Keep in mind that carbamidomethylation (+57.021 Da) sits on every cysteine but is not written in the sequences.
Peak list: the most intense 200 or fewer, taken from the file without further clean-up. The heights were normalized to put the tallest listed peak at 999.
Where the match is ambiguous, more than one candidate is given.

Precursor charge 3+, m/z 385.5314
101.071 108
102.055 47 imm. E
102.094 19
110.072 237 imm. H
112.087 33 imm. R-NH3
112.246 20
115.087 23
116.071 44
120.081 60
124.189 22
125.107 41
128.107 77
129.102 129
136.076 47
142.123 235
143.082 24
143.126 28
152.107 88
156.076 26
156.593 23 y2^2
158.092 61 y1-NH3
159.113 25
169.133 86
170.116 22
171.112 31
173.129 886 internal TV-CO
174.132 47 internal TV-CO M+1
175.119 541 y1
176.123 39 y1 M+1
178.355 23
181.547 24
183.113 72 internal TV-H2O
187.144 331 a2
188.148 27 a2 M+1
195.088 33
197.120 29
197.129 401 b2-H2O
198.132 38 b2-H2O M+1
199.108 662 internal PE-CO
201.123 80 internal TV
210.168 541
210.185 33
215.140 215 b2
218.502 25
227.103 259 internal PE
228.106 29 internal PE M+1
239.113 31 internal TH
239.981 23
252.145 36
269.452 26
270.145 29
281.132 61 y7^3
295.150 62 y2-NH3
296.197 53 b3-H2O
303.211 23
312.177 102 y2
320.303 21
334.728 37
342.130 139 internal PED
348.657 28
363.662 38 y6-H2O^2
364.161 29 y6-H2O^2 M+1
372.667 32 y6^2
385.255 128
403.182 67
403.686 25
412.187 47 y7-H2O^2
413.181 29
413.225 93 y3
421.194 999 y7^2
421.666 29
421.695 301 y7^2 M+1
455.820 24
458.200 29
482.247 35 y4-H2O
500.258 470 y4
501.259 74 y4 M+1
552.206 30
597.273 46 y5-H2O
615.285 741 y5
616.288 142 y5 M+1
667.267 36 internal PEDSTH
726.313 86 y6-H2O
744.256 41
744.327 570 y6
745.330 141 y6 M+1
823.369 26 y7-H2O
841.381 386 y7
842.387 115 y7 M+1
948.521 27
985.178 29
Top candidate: ITVPEDSTHR (0.99)
Error: -0.3 ppm; Bond coverage: 8 of 9; Neutral mass: 1153.572 Da

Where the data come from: Sampled organism(s): Macrostomum lignano. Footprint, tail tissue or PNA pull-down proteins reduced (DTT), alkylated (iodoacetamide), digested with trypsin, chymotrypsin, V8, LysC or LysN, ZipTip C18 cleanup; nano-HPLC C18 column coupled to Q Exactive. Sample conditions: strain: DV1. Cleaved with trypsin. Mass spectrometer: Q Exactive. Fragmentation method: HCD.